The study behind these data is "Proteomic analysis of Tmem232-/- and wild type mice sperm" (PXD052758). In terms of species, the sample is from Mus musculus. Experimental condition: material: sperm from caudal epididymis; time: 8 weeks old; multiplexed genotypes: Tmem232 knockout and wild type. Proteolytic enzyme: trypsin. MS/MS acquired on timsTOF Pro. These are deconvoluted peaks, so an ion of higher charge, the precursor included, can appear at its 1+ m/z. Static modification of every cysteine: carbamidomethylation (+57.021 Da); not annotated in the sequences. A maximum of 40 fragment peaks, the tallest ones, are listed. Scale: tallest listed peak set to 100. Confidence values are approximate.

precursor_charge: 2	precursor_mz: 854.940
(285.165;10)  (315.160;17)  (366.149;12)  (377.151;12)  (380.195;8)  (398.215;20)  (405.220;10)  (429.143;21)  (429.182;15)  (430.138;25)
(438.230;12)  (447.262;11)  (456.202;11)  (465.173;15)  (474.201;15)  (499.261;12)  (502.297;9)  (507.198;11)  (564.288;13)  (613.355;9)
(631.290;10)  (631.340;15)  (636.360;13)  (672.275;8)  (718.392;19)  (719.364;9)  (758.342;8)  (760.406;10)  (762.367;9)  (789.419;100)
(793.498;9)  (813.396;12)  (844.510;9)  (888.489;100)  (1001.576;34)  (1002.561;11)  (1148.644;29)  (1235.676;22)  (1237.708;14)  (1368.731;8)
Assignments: y6 718.392 | y7 789.419 | y8 888.489 | y9 1001.576 | y10 1148.644 | y11 1235.676 | b5 474.201 | y2-H2O 285.165 | MSF internal 366.149 | SFLV internal 447.262
ID: GGDLMSFLVASQTVQR
Posterior probability: 90%
Chemical formula: C73H121N21O24S
Theoretical neutral mass: 1707.8614 Da
Organism: Mus musculus
Precursor neutral mass: 1707.865 Da
Order not shown by the fragments: G1-M5, S11-R16